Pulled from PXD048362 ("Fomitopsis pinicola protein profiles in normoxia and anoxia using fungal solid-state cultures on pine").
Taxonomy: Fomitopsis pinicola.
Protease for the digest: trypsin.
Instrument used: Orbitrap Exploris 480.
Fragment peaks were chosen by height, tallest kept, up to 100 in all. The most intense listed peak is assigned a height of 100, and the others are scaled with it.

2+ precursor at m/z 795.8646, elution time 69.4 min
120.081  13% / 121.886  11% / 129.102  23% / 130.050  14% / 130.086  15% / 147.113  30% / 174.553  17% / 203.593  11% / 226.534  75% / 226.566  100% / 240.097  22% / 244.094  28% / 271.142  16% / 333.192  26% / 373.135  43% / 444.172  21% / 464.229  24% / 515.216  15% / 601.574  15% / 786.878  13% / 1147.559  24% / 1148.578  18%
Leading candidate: (ac)-SQDAAEQNIQMWK [99%]
PTMs: acetylation on the N-terminus
Backbone bonds with an ion: 7 of 12
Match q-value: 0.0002
Observed mass: 1589.715 Da
Peaks accounted for:
* 147.113 = y1 +K
* 333.192 = y2 +W
* 464.229 = y3 +M
* 1147.559 = y9
* 130.050 = b1 +(ac)-S
* 373.135 = b3 +QD
* 444.172 = b4 +A
* 515.216 = b5 +A
* 129.102 = y1-H2O
* 130.086 = y1-NH3
* 240.097 = b2-H2O
* 244.094 = internal QD